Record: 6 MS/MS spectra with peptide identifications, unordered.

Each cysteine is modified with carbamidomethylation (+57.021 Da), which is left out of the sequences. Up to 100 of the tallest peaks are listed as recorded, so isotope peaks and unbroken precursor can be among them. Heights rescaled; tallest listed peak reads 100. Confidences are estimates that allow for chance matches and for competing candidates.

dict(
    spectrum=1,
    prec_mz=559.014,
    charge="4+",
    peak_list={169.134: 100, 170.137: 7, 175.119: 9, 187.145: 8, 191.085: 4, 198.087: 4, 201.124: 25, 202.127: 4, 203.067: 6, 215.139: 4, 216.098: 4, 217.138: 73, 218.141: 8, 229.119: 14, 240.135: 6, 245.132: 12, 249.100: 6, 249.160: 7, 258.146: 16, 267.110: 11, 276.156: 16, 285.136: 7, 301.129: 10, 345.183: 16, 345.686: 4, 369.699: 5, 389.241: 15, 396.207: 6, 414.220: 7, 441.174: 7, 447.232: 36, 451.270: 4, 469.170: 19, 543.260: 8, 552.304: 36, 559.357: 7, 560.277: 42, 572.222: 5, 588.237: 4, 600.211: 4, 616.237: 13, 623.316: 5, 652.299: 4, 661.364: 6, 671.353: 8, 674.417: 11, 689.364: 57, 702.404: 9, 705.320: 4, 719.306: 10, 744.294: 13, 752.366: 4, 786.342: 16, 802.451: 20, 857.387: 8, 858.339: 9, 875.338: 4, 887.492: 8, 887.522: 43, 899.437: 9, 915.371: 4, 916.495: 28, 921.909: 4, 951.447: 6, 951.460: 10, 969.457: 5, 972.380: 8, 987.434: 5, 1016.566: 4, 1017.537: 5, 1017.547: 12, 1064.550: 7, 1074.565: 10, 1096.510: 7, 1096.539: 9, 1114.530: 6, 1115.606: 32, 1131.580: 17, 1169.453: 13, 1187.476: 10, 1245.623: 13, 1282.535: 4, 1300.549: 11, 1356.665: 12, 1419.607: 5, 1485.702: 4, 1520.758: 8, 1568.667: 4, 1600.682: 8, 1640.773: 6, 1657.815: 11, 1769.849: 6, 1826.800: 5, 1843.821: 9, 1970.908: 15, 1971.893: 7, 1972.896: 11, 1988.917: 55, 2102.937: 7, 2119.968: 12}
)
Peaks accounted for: int(TN-H2O) = 198.087 | int(SD) = 203.067 | int(TN) = 216.098 | a2 = 217.138 | a2 iso1 = 218.141 | b2 = 245.132 | int(EH-H2O) = 249.100 | y2-H2O = 258.146 | int(EH) = 267.110 | y2 = 276.156 | int(HF) = 285.136 | int(HY) = 301.129 | y5++ = 345.183 | y5++ iso1 = 345.686 | y3 = 389.241 | int(SDEH) = 469.170 | int(HYLE) = 543.260 | y4 = 552.304 | y11++ = 623.316 | y5-H2O = 671.353 | y5 = 689.364 | y13-NH3++ = 752.366 | y6 = 802.451 | y7 = 916.495 | y16++ = 951.447 | y8 = 1017.537 | y9 = 1074.565 | y10 = 1131.580 | y11 = 1245.623 | y12-NH3 = 1356.665 | y13 = 1520.758 | y14-NH3 = 1640.773 | y14 = 1657.815 | y15-NH3 = 1769.849 | b16-H2O = 1826.800 | y17-H2O = 1970.908 | y17 = 1988.917 | y18-NH3 = 2102.937 | y18 = 2119.968
Proposed sequence: IMSDEHFQNGGTNIHYLEK (prob. 99%)
Modified residues: none; Molecular formula: C97H145N27O32S; Calculated monoisotopic mass: 2232.0270 Da; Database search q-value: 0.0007; Order not shown by the fragments: D4-E5, F7-Q8, E18-K19

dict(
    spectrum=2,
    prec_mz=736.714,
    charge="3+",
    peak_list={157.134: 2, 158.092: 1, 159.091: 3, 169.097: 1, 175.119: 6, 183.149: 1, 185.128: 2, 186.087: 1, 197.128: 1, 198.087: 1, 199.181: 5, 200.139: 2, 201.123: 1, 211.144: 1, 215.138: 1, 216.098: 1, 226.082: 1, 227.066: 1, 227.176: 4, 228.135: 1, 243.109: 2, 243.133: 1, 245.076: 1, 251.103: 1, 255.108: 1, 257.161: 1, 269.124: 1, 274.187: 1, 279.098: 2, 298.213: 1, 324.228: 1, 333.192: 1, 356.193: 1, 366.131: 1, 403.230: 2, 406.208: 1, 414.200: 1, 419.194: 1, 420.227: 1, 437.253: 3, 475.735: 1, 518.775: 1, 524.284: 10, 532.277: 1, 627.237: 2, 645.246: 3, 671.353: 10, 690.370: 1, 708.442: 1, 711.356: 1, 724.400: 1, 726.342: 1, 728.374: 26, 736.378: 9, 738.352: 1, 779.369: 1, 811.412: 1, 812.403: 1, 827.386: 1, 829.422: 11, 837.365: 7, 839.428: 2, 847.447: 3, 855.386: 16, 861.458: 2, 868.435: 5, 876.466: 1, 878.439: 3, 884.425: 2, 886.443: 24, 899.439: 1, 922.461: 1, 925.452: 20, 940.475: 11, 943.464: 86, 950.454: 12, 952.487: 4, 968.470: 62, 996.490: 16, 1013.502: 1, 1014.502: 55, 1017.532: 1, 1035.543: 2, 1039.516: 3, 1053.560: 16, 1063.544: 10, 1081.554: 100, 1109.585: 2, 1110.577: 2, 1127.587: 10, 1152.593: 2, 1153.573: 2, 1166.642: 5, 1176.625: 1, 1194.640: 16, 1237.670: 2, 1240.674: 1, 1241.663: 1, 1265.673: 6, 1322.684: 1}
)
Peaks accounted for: int(IA-CO) = 157.134 | y1-NH3 = 158.092 | y1 = 175.119 | int(PL-CO) = 183.149 | int(IA) = 185.128 | int(AGG) = 186.087 | int(GGT-H2O) = 198.087 | int(LI-CO) = 199.181 | int(PL) = 211.144 | int(GGT) = 216.098 | b2-H2O = 227.066 | int(LI) = 227.176 | b2 = 245.076 | int(SY) = 251.103 | y2-NH3 = 257.161 | y2 = 274.187 | int(LIA) = 298.213 | int(PLI) = 324.228 | y7-H2O++ = 406.208 | b7-H2O++ = 419.194 | y3-NH3 = 420.227 | y3 = 437.253 | b8-H2O++ = 475.735 | y4 = 524.284 | b9-H2O++ = 532.277 | b5-H2O = 627.237 | b5 = 645.246 | y5 = 671.353 | b13++ = 690.370 | y6 = 728.374 | y7-H2O = 811.412 | a7 = 827.386 | y7 = 829.422 | b7 = 855.386 | y8-H2O = 868.435 | y8 = 886.443 | y9-H2O = 925.452 | a8 = 940.475 | y9 = 943.464 | b8-H2O = 950.454 | b8 = 968.470 | y10-H2O = 996.490 | y10 = 1014.502 | a9 = 1053.560 | b9-H2O = 1063.544 | b9 = 1081.554 | y11-H2O = 1109.585 | y11 = 1127.587 | a10 = 1166.642 | b10-H2O = 1176.625 | b10 = 1194.640 | y12 = 1240.674 | b11 = 1265.673
Proposed sequence: EDEDRPLILIAGGTGFSYVR (prob. 99%)
Modified residues: none; Molecular formula: C98H154N26O32; Calculated monoisotopic mass: 2207.1222 Da; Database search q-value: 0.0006; Order not shown by the fragments: E1-D2, E3-R5, P6-L7

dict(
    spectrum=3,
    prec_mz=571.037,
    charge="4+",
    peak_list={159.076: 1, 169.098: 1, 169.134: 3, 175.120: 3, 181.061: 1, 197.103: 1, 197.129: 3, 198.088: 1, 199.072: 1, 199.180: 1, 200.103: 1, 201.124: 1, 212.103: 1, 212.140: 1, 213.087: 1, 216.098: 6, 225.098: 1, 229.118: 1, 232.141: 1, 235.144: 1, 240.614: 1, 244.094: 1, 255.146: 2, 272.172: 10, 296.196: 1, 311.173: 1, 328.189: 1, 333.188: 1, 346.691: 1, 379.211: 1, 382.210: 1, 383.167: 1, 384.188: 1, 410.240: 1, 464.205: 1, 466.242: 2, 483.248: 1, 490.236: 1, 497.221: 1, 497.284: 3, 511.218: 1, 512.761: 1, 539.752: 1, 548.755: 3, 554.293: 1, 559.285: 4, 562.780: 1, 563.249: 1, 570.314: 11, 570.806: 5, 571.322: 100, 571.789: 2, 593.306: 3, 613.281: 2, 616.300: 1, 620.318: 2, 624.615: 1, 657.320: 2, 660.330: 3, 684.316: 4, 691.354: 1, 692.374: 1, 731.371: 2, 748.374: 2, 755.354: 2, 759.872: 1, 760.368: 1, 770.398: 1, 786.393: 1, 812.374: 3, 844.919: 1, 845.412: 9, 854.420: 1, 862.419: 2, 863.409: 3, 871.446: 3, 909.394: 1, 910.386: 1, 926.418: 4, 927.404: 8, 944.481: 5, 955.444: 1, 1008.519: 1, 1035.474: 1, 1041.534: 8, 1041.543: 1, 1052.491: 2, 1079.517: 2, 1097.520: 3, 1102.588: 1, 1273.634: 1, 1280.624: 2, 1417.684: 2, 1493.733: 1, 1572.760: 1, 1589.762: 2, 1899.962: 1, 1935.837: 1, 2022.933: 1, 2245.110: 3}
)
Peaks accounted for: y1 = 175.120 | a2 = 197.103 | b2 = 225.098 | b5++ = 240.614 | y2-NH3 = 255.146 | y2 = 272.172 | b7++ = 346.691 | b8++ = 382.210 | b4 = 383.167 | y4 = 497.284 | b6 = 593.306 | y5 = 657.320 | b7 = 692.374 | y13++ = 759.872 | y13++ iso1 = 760.368 | y6 = 770.398 | y15++ = 844.919 | y7-NH3 = 854.420 | y7 = 871.446 | y8 = 1008.519 | b13 = 1273.634 | y11 = 1280.624 | y12 = 1417.684 | b15-H2O = 1493.733 | y14 = 1589.762
Proposed sequence: HSSAPLVATHSNAHTLCPQPR (prob. 99%)
Modified residues: only the fixed ones; Molecular formula: C96H153N33O30S; Calculated monoisotopic mass: 2280.1182 Da; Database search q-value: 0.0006; Order not shown by the fragments: H1-S2, S3-A4, S11-A13, P18-Q19

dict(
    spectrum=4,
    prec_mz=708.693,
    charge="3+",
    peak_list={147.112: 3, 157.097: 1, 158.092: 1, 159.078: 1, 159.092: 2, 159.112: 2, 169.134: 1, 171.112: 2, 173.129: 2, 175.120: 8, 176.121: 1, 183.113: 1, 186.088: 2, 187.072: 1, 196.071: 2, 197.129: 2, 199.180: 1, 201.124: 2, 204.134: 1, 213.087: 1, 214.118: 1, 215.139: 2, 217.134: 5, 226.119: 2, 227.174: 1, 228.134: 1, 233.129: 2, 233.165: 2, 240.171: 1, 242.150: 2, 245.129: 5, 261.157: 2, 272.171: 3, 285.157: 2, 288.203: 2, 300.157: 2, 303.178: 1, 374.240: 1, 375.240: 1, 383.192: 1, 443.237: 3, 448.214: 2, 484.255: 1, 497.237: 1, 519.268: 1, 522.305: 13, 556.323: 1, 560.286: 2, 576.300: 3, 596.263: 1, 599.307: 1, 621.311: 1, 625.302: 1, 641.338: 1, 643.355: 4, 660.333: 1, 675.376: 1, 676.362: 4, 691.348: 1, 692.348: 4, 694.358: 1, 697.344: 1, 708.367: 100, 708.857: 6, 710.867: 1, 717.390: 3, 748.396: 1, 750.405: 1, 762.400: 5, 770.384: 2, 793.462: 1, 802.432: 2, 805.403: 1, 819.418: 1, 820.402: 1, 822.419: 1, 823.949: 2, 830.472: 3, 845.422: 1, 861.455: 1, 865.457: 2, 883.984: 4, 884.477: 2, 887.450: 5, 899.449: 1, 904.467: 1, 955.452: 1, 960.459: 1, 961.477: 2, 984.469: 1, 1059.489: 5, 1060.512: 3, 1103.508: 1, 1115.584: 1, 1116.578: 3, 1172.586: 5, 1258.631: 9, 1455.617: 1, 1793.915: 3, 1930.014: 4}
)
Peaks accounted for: y1 = 147.112 | y2 = 261.157 | y3 = 374.240 | y5 = 576.300 | y12-NH3++ = 621.311 | y6 = 675.376 | y14++ = 750.405 | y7 = 762.400 | y15++ = 823.949 | y12 = 1258.631 | y16 = 1793.915
Proposed sequence: GSSVM(ox)FLKPGDQVSVSDLNK (prob. 99%)
Modified residues: oxidation on M5; Molecular formula: C91H150N24O32S; Calculated monoisotopic mass: 2123.0569 Da; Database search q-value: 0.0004; Order not shown by the fragments: G1-V4, L7-K8, P9-V13, S16-D17

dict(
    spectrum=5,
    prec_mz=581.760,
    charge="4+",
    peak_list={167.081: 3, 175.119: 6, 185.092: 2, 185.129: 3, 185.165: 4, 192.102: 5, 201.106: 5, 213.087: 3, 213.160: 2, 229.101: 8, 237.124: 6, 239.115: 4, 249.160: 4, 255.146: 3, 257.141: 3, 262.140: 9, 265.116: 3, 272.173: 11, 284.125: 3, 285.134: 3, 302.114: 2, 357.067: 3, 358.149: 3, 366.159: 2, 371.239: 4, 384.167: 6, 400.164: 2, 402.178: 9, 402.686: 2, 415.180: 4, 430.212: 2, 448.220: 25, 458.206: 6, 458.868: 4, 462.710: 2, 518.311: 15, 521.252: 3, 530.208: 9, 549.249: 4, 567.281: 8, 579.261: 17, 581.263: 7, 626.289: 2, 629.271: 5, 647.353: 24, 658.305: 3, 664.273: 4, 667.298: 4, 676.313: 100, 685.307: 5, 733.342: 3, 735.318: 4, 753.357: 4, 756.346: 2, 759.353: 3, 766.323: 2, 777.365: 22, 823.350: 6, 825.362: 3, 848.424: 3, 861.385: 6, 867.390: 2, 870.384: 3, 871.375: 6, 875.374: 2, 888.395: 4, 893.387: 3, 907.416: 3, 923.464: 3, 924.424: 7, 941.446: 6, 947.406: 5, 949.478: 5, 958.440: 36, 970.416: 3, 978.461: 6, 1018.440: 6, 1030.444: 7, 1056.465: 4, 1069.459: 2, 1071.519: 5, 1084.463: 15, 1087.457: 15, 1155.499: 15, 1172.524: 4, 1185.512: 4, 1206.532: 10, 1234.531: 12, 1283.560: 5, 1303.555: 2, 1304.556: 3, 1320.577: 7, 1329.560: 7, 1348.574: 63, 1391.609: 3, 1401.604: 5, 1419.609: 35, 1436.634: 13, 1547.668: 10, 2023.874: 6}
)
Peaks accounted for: int(PM-CO) = 201.106 | int(PM) = 229.101 | a2 = 237.124 | int(TH) = 239.115 | int(HF-CO) = 257.141 | y2 = 262.140 | b2 = 265.116 | int(HF) = 285.134 | int(WD) = 302.114 | b3-H2O = 384.167 | int(HFD) = 400.164 | b3 = 402.178 | int(PMW) = 415.180 | y3-H2O = 430.212 | y3 = 448.220 | int(QTPM) = 458.206 | a4 = 521.252 | int(PMWD) = 530.208 | b4 = 549.249 | y4 = 579.261 | y5-H2O = 658.305 | b5 = 664.273 | y5 = 676.313 | b6 = 735.318 | y6-H2O = 759.353 | y6 = 777.365 | b8-H2O = 875.374 | y16++ = 888.395 | b8 = 893.387 | y8-H2O = 958.440 | b9 = 1030.444 | b10-H2O = 1069.459 | b10 = 1087.457 | a11 = 1206.532 | b11 = 1234.531 | a12 = 1320.577 | b12 = 1348.574 | a13 = 1391.609 | b13-H2O = 1401.604 | b13 = 1419.609 | b14 = 1547.668
Proposed sequence: YTHFDAGTHGFNAQTPMWDK (prob. 99%)
Modified residues: none; Molecular formula: C105H142N28O31S; Calculated monoisotopic mass: 2323.0117 Da; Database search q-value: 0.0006; Order not shown by the fragments: Y1-T2, G7-T8, D19-K20

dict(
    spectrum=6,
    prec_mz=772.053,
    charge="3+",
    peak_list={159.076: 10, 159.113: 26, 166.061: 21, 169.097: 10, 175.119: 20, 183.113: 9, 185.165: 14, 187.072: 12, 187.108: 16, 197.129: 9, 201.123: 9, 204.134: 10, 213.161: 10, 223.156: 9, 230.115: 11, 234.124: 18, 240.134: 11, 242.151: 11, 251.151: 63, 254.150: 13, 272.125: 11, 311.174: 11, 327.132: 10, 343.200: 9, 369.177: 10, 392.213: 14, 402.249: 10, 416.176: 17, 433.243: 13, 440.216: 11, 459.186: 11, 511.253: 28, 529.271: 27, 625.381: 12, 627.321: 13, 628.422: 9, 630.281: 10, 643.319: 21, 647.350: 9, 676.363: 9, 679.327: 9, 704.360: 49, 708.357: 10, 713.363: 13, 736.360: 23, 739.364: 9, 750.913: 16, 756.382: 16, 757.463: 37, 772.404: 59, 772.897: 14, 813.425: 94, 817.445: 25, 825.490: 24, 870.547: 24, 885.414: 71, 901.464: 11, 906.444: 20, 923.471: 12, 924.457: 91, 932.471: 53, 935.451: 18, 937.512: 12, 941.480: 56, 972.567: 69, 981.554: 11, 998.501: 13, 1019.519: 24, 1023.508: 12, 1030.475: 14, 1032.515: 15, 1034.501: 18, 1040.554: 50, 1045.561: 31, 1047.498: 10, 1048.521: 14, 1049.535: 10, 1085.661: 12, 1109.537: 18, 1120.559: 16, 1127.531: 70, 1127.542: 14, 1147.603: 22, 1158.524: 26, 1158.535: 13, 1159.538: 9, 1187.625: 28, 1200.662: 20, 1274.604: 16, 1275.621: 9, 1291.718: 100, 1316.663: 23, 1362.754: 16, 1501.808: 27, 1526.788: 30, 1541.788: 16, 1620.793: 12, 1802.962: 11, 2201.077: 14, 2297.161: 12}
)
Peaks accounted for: y2-NH3 = 187.108 | y2 = 204.134 | a2 = 223.156 | b2 = 251.151 | y4 = 392.213 | y5 = 529.271 | b5 = 627.321 | y6 = 643.319 | y7-NH3 = 739.364 | b6 = 756.382 | y8 = 813.425 | b7 = 885.414 | y9-H2O = 923.471 | y9-NH3 = 924.457 | y9 = 941.480 | b8 = 998.501 | y18++ = 1032.515 | y10 = 1040.554 | b18-NH3++ = 1047.498 | b9-H2O = 1109.537 | b9 = 1127.542 | y11 = 1187.625 | b10 = 1274.604 | y12 = 1316.663 | y14-NH3 = 1541.788 | y19 = 2201.077
Proposed sequence: IHTFQEEIEFVQGLNHSTGK (prob. 99%)
Modified residues: none; Molecular formula: C103H156N28O33; Calculated monoisotopic mass: 2313.1390 Da; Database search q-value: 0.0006; Order not shown by the fragments: T3-Q5, G13-L14, S17-T18, G19-K20

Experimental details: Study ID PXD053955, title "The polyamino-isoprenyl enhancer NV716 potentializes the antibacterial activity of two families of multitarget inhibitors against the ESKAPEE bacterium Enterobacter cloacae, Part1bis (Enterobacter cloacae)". Biological source: Enterobacter cloacae. Digestion: trypsin. Recorded on Q Exactive Plus. Fragment peaks have been charge-reduced to 1+ wherever their charge could be determined.